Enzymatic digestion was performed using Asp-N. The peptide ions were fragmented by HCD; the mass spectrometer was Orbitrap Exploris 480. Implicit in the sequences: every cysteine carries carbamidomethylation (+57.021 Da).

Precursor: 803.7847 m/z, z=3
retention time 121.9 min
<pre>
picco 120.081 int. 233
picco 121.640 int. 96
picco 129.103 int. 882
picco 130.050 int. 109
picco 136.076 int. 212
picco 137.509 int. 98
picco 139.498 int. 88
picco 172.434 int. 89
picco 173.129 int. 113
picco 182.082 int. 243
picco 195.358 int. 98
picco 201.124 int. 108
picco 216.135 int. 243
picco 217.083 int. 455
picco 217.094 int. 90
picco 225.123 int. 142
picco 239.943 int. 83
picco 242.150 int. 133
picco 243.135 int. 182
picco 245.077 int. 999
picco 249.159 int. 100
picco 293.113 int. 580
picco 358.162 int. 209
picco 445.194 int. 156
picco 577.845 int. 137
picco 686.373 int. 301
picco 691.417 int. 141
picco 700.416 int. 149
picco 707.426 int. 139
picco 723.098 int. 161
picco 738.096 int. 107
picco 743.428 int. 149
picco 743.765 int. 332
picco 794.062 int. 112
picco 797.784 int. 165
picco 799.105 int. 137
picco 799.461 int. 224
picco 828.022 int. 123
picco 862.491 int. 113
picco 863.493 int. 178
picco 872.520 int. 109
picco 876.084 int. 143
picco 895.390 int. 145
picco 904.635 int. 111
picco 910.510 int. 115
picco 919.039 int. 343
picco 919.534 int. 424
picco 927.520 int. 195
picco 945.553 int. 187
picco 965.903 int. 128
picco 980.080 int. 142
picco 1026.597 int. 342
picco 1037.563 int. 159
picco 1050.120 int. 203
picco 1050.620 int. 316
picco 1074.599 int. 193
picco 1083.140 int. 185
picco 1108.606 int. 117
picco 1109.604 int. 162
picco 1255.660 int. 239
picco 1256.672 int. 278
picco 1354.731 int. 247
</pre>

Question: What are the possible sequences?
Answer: DELSKIIQKVFASRKELLEY, probability 99%

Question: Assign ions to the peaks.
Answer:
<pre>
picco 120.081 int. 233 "immonium F"
picco 121.640 int. 96 "n/a"
picco 129.103 int. 882 "n/a"
picco 130.050 int. 109 "n/a"
picco 136.076 int. 212 "immonium Y"
picco 137.509 int. 98 "n/a"
picco 139.498 int. 88 "n/a"
picco 172.434 int. 89 "n/a"
picco 173.129 int. 113 "internal LS-CO"
picco 182.082 int. 243 "y1"
picco 195.358 int. 98 "n/a"
picco 201.124 int. 108 "internal LS"
picco 216.135 int. 243 "internal SK"
picco 217.083 int. 455 "a2"
picco 217.094 int. 90 "n/a"
picco 225.123 int. 142 "internal EL-H2O"
picco 239.943 int. 83 "n/a"
picco 242.150 int. 133 "internal IQ"
picco 243.135 int. 182 "internal EL"
picco 245.077 int. 999 "b2"
picco 249.159 int. 100 "n/a"
picco 293.113 int. 580 "y2-H2O"
picco 358.162 int. 209 "b3"
picco 445.194 int. 156 "b4"
picco 577.845 int. 137 "b10(2+)"
picco 686.373 int. 301 "b6"
picco 691.417 int. 141 "n/a"
picco 700.416 int. 149 "n/a"
picco 707.426 int. 139 "n/a"
picco 723.098 int. 161 "n/a"
picco 738.096 int. 107 "n/a"
picco 743.428 int. 149 "n/a"
picco 743.765 int. 332 "n/a"
picco 794.062 int. 112 "n/a"
picco 797.784 int. 165 "precursor-H2O(3+)"
picco 799.105 int. 137 "n/a"
picco 799.461 int. 224 "b7"
picco 828.022 int. 123 "n/a"
picco 862.491 int. 113 "y14(2+)"
picco 863.493 int. 178 "n/a"
picco 872.520 int. 109 "b15(2+)"
picco 876.084 int. 143 "n/a"
picco 895.390 int. 145 "n/a"
picco 904.635 int. 111 "n/a"
picco 910.510 int. 115 "y15-NH3(2+)"
picco 919.039 int. 343 "y15(2+)"
picco 919.534 int. 424 "y15(2+) 13C"
picco 927.520 int. 195 "b8"
picco 945.553 int. 187 "n/a"
picco 965.903 int. 128 "n/a"
picco 980.080 int. 142 "n/a"
picco 1026.597 int. 342 "y17(2+)"
picco 1037.563 int. 159 "y8"
picco 1050.120 int. 203 "b18(2+)"
picco 1050.620 int. 316 "b18(2+) 13C"
picco 1074.599 int. 193 "n/a"
picco 1083.140 int. 185 "y18(2+)"
picco 1108.606 int. 117 "y9"
picco 1109.604 int. 162 "n/a"
picco 1255.660 int. 239 "y10"
picco 1256.672 int. 278 "y10 13C"
picco 1354.731 int. 247 "y11"
</pre>

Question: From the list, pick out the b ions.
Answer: b2, b3, b4, b6, b7, b8, b10, b15 and b18.

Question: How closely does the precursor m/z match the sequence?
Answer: m/z (calc) = 803.7844; error = +0.3 ppm.